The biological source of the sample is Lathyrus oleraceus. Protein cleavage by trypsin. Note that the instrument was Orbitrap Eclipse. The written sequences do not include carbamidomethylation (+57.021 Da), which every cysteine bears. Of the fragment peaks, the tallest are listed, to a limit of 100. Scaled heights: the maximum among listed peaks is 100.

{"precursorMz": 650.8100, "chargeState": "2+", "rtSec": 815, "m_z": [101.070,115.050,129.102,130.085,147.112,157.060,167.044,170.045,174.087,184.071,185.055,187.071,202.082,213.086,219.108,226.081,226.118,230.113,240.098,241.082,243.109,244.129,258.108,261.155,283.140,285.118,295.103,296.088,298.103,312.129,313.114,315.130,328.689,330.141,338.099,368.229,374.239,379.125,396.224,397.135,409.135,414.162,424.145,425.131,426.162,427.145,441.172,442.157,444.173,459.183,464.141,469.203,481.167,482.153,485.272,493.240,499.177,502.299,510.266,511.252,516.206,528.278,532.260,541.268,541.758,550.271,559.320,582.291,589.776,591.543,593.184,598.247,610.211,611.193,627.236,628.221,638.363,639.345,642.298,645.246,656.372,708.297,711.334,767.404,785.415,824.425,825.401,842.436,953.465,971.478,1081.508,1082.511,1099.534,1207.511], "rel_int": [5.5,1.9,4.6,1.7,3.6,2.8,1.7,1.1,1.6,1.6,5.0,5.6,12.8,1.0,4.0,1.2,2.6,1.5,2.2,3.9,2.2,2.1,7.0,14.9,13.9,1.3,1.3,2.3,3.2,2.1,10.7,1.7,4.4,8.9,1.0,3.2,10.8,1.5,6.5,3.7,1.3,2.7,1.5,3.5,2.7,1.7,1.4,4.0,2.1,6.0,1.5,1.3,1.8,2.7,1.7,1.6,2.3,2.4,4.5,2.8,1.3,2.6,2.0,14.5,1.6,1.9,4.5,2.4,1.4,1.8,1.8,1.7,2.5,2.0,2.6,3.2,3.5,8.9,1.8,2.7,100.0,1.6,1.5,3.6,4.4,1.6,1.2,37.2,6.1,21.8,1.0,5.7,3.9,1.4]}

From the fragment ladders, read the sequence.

Precursor m/z 650.8100, charge 2+, neutral mass 1299.605 Da.

In the y series, reading runs from the C-terminus and begins at water plus a proton (19.018):
y1 147.112: +128.094 = K
y2 261.155: +114.043 = N
y3 374.239: +113.084 = L/I
y4 502.299: +128.060 = Q
y5 559.320: +57.021 = G
y6 656.372: +97.052 = P
y7 785.415: +129.043 = E
y8 842.436: +57.021 = G
y9 971.478: +129.042 = E
y10 1099.534: +128.056 = Q
MH+ minus the last y ion: 201.08 = maybe N + S; order not shown

b ladder as read from the N-terminus, with a proton (1.007) as the base:
b2 202.082: +201.075 = maybe N + S; order not shown
b3 330.141: +128.059 = Q
b4 459.183: +129.042 = E
b5 516.206: +57.023 = G
b6 645.246: +129.040 = E

Sequence with mass gaps: [gap 201.075]QEGEPGQLNK. L = Leu or Ile.

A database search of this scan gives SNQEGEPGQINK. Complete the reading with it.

SN accounts for the 201.075 gap (calc. 201.075).
Total: 1299.606 Da calculated, 1299.605 Da from the precursor.

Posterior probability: 0.99
Peak assignments:
ion	m/z
immonium Q	101.07
y1-H2O	129.10
y1-NH3	130.09
y1	147.11
a2	174.09
b2-H2O	184.07
b2-NH3	185.06
int EG	187.07
b2	202.08
int QE-CO	230.11
int QE-H2O	240.10
int NQ	243.11
y2-NH3	244.13
int QE	258.11
y2	261.16
int PGQ	283.14
b3-H2O	312.13
b3-NH3	313.11
int QEG	315.13
y6^2	328.69
b3	330.14
y3	374.24
int PGQI	396.22
b4-H2O	441.17
b4-NH3	442.16
int QEGE	444.17
b4	459.18
y4-NH3	485.27
b5-NH3	499.18
y4	502.30
int PGQIN	510.27
b5	516.21
y10-H2O^2	541.27
y10-NH3^2	541.76
y10^2	550.27
y5	559.32
b6-H2O	627.24
b6-NH3	628.22
y6-NH3	639.35
parent-NH3^2	642.30
b6	645.25
y6	656.37
y7-H2O	767.40
y7	785.42
y8-H2O	824.43
y8-NH3	825.40
y8	842.44
y9-H2O	953.47
y9	971.48
y10-NH3	1082.51
y10	1099.53